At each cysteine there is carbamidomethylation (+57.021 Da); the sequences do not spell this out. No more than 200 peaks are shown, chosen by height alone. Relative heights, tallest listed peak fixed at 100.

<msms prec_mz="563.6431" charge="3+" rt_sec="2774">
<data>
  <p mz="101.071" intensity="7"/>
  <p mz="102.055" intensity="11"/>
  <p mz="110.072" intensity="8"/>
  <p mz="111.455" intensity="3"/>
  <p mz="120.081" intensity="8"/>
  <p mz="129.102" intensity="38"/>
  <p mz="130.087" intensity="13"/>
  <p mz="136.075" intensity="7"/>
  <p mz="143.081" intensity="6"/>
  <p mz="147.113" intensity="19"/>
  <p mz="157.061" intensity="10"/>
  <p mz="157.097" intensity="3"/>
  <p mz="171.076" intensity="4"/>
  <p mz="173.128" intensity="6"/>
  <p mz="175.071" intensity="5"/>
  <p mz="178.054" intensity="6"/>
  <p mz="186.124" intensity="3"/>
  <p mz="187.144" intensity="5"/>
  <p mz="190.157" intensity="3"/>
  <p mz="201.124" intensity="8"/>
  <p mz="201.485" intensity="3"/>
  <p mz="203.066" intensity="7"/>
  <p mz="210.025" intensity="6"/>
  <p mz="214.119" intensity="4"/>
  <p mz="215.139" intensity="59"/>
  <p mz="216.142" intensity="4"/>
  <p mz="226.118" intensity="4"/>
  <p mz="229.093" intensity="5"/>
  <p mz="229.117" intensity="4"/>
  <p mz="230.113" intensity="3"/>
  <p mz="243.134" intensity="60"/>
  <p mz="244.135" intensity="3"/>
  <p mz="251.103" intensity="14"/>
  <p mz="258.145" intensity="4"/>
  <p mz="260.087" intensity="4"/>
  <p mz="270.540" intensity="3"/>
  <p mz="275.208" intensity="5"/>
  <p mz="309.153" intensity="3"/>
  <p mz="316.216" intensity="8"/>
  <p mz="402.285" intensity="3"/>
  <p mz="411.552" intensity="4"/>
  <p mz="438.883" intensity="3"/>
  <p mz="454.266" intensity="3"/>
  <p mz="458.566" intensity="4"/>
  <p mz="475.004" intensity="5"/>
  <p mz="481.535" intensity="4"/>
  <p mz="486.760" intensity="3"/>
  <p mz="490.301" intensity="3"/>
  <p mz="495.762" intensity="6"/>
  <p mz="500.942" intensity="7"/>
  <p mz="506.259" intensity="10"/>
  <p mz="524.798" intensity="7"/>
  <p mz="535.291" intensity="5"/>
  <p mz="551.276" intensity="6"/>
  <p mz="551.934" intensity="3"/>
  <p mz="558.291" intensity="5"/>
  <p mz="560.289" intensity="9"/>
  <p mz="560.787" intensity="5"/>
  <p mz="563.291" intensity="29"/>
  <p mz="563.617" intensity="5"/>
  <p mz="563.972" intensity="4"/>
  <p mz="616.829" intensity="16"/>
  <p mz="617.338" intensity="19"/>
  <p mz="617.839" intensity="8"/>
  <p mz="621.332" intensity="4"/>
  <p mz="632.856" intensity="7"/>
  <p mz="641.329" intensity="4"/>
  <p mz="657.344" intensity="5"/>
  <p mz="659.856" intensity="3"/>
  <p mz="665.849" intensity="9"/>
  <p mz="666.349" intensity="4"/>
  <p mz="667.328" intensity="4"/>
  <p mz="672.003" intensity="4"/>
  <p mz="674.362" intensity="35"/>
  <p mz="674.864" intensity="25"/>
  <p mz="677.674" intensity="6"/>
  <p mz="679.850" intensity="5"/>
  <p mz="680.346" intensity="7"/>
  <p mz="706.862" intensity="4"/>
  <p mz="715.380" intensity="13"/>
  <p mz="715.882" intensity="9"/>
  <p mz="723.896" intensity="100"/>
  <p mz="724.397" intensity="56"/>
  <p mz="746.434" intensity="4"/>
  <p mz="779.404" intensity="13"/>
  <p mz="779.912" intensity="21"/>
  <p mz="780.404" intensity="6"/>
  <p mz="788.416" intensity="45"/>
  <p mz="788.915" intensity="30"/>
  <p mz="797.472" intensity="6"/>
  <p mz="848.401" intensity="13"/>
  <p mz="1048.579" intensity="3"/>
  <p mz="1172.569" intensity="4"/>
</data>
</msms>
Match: IEVNNATARVMTNKK (secure)
PTMs: none
Chemical formula: C70H125N23O23S
Error: +2.1 ppm
Backbone bonds with an ion: 9 of 14
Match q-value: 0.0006
Observed mass: 1687.907 Da
Identified fragments:
  102.055 imm E
  129.102 y(1)-H2O
  130.087 y(1)-NH3
  147.113 y(1)
  186.124 int VN-CO
  201.124 int EV-CO
  214.119 int VN
  215.139 a(2)
  216.142 a(2) isotope
  229.093 int NN
  229.117 int EV
  243.134 b(2)
  244.135 b(2) isotope
  275.208 y(2)
  490.301 y(4)
  524.798 y(9)++
  617.338 y(11)++
  617.839 y(11)++ isotope
  621.332 y(5)
  641.329 b(6)
  665.849 y(12)-NH3++
  666.349 y(12)-NH3++ isotope
  674.362 y(12)++
  674.864 y(12)++ isotope
  715.380 y(13)-NH3++
  715.882 y(13)-NH3++ isotope
  723.896 y(13)++
  724.397 y(13)++ isotope
  779.404 y(14)-H2O++
  779.912 y(14)-NH3++
  788.416 y(14)++
  788.915 y(14)++ isotope
  1048.579 y(9)

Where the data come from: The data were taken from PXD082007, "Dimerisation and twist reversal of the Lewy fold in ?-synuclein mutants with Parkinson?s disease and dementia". The sample was obtained from Homo sapiens. Experimental condition: material: brain; extract: sarkosyl-insoluble fraction; method: label-free LC-MS/MS, Q Exactive Plus. Protease: trypsin. Fragmentation type: HCD.